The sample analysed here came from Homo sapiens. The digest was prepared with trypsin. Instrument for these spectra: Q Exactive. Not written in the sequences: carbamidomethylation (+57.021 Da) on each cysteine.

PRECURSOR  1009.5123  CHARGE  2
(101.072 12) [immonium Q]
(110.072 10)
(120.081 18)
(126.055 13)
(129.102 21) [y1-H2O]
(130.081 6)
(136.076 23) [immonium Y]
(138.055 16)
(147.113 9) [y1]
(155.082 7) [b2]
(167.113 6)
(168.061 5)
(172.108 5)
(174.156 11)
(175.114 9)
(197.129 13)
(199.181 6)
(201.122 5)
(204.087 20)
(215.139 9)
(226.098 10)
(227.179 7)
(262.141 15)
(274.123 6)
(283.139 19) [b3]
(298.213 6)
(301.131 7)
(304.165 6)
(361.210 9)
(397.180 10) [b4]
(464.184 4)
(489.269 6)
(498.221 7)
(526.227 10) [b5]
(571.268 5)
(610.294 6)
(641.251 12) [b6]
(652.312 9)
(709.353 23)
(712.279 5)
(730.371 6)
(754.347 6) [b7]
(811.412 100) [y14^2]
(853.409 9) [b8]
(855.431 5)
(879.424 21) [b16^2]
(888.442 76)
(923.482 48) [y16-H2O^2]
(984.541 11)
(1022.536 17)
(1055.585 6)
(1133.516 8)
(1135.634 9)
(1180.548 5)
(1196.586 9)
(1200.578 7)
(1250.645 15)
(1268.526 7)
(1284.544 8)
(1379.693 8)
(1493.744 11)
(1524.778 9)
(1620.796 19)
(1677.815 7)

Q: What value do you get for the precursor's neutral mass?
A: The m/z less the proton mass (1.00728), all multiplied by 2, is 2017.010 Da.

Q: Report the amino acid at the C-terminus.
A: That is lysine (K).

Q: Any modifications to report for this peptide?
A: None.

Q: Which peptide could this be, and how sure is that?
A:
1) PGQNEDLVLTGYQVDKNK - 99%

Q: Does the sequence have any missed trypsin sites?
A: No cut occurred after K16, so the count is 1.

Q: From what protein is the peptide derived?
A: Cystatin-A (CSTA, P01040), residues 74 to 91.

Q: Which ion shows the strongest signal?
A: The peak at m/z 811.412 belongs to y14^2, i.e. the last 14 residues (EDLVLTGYQVDKNK), charge 2+.

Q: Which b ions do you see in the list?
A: b2, b3, b4, b5, b6, b7, b8 and b16.